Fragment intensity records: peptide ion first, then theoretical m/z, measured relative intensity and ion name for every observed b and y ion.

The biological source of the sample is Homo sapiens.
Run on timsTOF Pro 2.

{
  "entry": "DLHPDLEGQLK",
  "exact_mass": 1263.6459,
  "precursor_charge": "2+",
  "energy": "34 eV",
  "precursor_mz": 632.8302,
  "msms": {"366.177": [76, "b3"],"445.277": [78, "y4"],"574.320": [44, "y5"],"578.257": [36, "b5"],"687.404": [62, "y6"],"691.341": [42, "b6"],"820.384": [31, "b7"],"877.405": [70, "b8"],"899.483": [100, "y8"],"1005.464": [48, "b9"]}
}

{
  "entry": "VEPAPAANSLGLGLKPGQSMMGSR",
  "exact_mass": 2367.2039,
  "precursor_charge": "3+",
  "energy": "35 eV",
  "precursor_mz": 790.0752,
  "msms": {"397.208": [50, "b4"],"636.335": [41, "b7"],"668.285": [12, "y6"],"709.866": [23, "y14++"],"766.408": [76, "y15++"],"866.945": [100, "y17++"],"902.464": [94, "y18++"],"950.418": [23, "y9"],"986.509": [39, "y20++"],"1070.554": [84, "y22++"],"1078.513": [33, "y10"]}
}

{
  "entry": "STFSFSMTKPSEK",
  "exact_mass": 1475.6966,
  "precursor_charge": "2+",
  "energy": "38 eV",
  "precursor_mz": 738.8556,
  "msms": {"276.155": [65, "y2"],"336.155": [70, "b3"],"363.187": [78, "y3"],"423.187": [48, "b4"],"460.240": [83, "y4"],"570.256": [100, "b5"],"588.335": [65, "y5"],"657.288": [47, "b6"],"689.383": [35, "y6"],"820.423": [39, "y7"],"889.376": [59, "b8"],"907.455": [85, "y8"],"1017.471": [26, "b9"],"1054.524": [21, "y9"],"1141.556": [47, "y10"],"1288.624": [26, "y11"],"1330.598": [27, "b12"]}
}

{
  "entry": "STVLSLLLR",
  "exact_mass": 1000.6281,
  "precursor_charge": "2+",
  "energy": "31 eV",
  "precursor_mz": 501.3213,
  "msms": {"288.155": [17, "b3"],"401.287": [42, "y3"],"488.271": [18, "b5"],"514.371": [29, "y4"],"601.403": [100, "y5"],"714.487": [22, "y6"],"813.556": [30, "y7"]}
}

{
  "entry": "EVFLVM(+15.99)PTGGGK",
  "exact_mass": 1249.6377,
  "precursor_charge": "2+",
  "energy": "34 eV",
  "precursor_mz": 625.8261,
  "msms": {"229.118": [100, "b2"],"318.177": [12, "y4"],"376.187": [5, "b3"],"419.225": [12, "y5"],"489.271": [44, "b4"],"516.278": [92, "y6"],"588.339": [67, "b5"],"663.313": [60, "y7"],"735.375": [67, "b6"],"762.381": [38, "y8"],"875.466": [63, "y9"],"1022.534": [38, "y10"]}
}

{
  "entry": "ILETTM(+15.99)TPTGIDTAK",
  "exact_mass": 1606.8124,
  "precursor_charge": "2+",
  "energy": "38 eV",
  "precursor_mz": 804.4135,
  "msms": {"227.175": [42, "b2"],"319.198": [23, "y3"],"356.218": [92, "b3"],"434.225": [52, "y4"],"457.266": [100, "b4"],"547.309": [36, "y5"],"558.313": [30, "b5"],"604.330": [24, "y6"],"705.349": [13, "b6"],"705.378": [25, "y7"],"802.430": [75, "y8"],"806.396": [86, "b7"],"903.449": [38, "b8"],"903.478": [23, "y9"],"1004.497": [15, "b9"],"1050.514": [43, "y10"],"1151.561": [22, "y11"],"1174.602": [28, "b11"],"1252.609": [23, "y12"]}
}

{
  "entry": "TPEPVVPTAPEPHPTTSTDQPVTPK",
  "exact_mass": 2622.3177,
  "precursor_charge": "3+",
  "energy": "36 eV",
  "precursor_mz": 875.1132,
  "msms": {"244.166": [67, "y2"],"328.150": [61, "b3"],"345.213": [54, "y3"],"524.271": [100, "b5"],"541.334": [85, "y5"],"623.340": [48, "b6"],"636.328": [70, "y12++"],"669.393": [82, "y6"],"676.846": [25, "b13++"],"753.383": [88, "y14++"],"784.420": [53, "y7"],"821.440": [37, "b8"],"866.431": [63, "y16++"],"952.473": [34, "y18++"],"977.973": [58, "b19++"],"1001.000": [76, "y19++"],"1050.534": [54, "y20++"],"1073.547": [55, "y10"],"1100.068": [70, "y21++"],"1118.573": [44, "b11"],"1140.063": [98, "b22++"],"1148.595": [64, "y22++"],"1174.595": [36, "y11"],"1190.587": [35, "b23++"],"1271.648": [58, "y12"]}
}

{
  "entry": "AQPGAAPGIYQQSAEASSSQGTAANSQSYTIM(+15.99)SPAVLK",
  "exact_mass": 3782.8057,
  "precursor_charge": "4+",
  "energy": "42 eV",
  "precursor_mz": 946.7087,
  "msms": {"260.197": [65, "y2"],"297.156": [68, "b3"],"354.177": [62, "b4"],"425.214": [43, "b5"],"496.251": [100, "b6"],"527.355": [45, "y5"],"613.328": [10, "y11++"],"614.387": [58, "y6"],"650.326": [31, "b8"],"720.874": [70, "y13++"],"761.423": [87, "y7"],"763.410": [31, "b9"],"874.507": [56, "y8"],"926.473": [35, "b10"],"927.967": [79, "y18++"],"975.554": [55, "y9"],"991.996": [64, "y19++"],"1035.512": [46, "y20++"],"1054.532": [29, "b11"],"1122.544": [54, "y22++"],"1138.618": [39, "y10"],"1222.584": [58, "y24++"],"1225.650": [28, "y11"]}
}

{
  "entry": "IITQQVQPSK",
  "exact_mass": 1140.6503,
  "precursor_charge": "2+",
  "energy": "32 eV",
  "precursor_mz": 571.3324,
  "msms": {"459.256": [83, "y4"],"558.325": [78, "y5"],"686.383": [100, "y6"],"814.442": [45, "y7"],"915.489": [57, "y8"]}
}

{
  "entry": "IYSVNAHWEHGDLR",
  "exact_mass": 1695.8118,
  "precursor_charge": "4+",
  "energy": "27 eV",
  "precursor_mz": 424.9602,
  "msms": {"288.203": [65, "y2"],"460.251": [52, "y4"],"560.768": [33, "y9++"],"597.310": [100, "y5"],"710.839": [76, "y12++"],"726.353": [38, "y6"],"912.432": [32, "y7"],"1049.491": [29, "y8"]}
}

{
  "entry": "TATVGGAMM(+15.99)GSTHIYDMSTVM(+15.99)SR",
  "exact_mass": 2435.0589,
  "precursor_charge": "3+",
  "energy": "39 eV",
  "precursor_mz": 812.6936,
  "msms": {"274.140": [71, "b3"],"430.230": [67, "b5"],"558.288": [72, "b7"],"609.302": [59, "y5"],"678.308": [68, "y11++"],"696.334": [60, "y6"],"805.353": [69, "b16++"],"827.375": [35, "y7"],"942.402": [21, "y8"],"975.415": [72, "y17++"],"1003.926": [80, "y18++"],"1032.436": [100, "y19++"],"1081.970": [59, "y20++"],"1105.465": [35, "y9"],"1132.494": [58, "y21++"],"1355.608": [51, "y11"]}
}

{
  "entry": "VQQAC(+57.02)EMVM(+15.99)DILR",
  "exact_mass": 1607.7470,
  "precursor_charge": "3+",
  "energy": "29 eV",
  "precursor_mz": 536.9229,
  "msms": {"288.203": [43, "y2"],"356.193": [59, "b3"],"427.230": [59, "b4"],"516.314": [26, "y4"],"663.349": [100, "y5"],"762.418": [65, "y6"],"847.344": [25, "b7"],"1022.501": [35, "y8"]}
}